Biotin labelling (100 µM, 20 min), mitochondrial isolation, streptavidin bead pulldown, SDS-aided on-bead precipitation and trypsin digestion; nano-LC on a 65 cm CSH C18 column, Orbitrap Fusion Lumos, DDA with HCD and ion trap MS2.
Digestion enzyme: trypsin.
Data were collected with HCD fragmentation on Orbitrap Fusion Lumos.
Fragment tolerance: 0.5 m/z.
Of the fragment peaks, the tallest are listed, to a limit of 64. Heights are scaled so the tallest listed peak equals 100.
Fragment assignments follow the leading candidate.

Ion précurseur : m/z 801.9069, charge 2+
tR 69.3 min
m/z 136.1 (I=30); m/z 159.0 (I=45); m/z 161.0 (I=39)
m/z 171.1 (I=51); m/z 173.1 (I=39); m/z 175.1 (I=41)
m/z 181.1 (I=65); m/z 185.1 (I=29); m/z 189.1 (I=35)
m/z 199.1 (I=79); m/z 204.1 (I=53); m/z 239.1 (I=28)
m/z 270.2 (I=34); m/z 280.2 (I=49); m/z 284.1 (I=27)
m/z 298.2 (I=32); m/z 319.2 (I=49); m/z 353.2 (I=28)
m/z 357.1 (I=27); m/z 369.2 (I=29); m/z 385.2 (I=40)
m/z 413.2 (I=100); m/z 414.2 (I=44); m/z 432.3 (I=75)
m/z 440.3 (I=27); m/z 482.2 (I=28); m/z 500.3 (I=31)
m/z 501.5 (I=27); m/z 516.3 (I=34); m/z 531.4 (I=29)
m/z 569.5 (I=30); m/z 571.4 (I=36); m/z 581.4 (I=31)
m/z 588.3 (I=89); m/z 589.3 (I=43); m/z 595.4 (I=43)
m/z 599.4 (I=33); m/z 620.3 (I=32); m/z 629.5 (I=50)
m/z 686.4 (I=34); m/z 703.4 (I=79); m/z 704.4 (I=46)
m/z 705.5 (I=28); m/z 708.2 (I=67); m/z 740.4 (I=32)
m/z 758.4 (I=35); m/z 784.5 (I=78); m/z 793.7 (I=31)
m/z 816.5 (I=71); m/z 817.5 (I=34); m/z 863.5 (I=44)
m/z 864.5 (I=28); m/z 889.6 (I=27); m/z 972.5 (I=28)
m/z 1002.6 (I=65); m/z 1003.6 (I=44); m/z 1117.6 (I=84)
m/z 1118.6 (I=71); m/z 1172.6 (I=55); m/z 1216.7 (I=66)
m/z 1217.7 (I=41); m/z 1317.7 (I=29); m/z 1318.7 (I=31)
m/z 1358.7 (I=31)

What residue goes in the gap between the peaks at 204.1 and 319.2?
For a gap of 115.1, the match is aspartate (D), with residue mass 115.0.

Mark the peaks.
204.1 -> y2 +GK, 319.2 -> y3 +D, 432.3 -> y4 +L, 531.4 -> y5 +V, 588.3 -> y6 +G, 703.4 -> y7 +D, 816.5 -> y8 +I, 1002.6 -> y9 +W, 1117.6 -> y10 +D, 1216.7 -> y11 +V, 1317.7 -> y12 +T, 708.2 -> y13(2+) +P, 189.1 -> b2 +TS, 171.1 -> b2-H2O, 369.2 -> b4-H2O, 161.0 -> a2, 159.0 -> W immonium, 589.3 -> y6 13C, 704.4 -> y7 13C, 817.5 -> y8 13C, 1003.6 -> y9 13C, 1118.6 -> y10 13C, 1217.7 -> y11 13C

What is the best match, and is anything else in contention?
TSPTVDWIDGVLDGK, 99%

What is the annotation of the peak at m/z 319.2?
The peak at m/z 319.2 is assigned to y3, which represents the last 3 residues (DGK), charge 1+.

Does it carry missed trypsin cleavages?
There are none.

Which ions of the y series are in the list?
y2, y3, y4, y5, y6, y7, y8, y9, y10, y11, y12 and y13.